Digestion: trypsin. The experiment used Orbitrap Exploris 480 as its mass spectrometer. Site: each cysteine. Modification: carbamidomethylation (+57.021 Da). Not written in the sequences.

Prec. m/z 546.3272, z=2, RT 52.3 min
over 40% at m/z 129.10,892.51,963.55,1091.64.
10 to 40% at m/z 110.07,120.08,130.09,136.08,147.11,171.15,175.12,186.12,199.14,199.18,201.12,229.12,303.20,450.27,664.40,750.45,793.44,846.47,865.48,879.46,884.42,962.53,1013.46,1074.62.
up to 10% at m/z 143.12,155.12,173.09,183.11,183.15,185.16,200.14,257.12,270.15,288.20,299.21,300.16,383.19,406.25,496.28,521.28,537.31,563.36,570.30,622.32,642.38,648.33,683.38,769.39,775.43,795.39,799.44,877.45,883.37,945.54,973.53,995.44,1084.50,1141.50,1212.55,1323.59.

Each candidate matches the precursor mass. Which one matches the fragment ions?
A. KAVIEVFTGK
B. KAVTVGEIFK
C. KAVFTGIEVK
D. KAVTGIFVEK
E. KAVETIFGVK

Choice E, KAVETIFGVK. Matched b and y fragment ions: 7 for A, 7 for B, 8 for C, 7 for D and 13 for E.

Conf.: confident, 99%
Peak annotations: 147.11 y1; 303.20 y3; 450.27 y4; 563.36 y5; 664.40 y6; 793.44 y7; 892.51 y8; 963.55 y9; 200.14 b2; 299.21 b3; 642.38 b6; 846.47 b8; 945.54 b9; 129.10 y1-H2O; 130.09 y1-NH3; 775.43 y7-H2O; 183.11 b2-NH3; 1091.64 p; 300.16 int AVE; 120.08 F immonium